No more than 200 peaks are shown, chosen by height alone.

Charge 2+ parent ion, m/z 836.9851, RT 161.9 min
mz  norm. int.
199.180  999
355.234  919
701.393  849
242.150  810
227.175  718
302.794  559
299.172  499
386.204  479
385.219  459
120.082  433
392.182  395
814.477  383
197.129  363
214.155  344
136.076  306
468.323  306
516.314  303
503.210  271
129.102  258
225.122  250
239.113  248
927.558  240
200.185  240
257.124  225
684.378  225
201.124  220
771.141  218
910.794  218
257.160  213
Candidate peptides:
* LLQLYDLLGQIQQK: very strong
Chemical formula: C77H129N19O22
Theoretical neutral mass: 1671.9560 Da
Share of listed intensity explained: 75%
Bonds covered: 7 of 13
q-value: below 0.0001
Organism: Proteus mirabilis
Fragment ions: [(129.102, "y1-H2O"), (136.076, "imm. Y"), (199.180, "a2"), (200.185, "a2 13C"), (214.155, "int LQ-CO"), (227.175, "b2"), (242.150, "int LQ"), (257.124, "int QQ"), (257.160, "y2-H2O"), (299.172, "int LGQ"), (355.234, "b3"), (385.219, "y3-H2O"), (386.204, "y3-NH3"), (392.182, "int LYD"), (468.323, "b4"), (516.314, "y4"), (701.393, "y6"), (814.477, "y7"), (927.558, "y8")]

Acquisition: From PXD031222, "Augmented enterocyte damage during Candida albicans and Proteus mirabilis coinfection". Species in the dataset: Candida albicans and Proteus mirabilis HI4320. Recorded for this sample: strain: HI4320; medium: KBM cell culture medium; treatment: none (unconditioned medium); time: 5 h. Peptides were generated by digestion with trypsin. Tandem mass spectra were obtained on Q Exactive HF.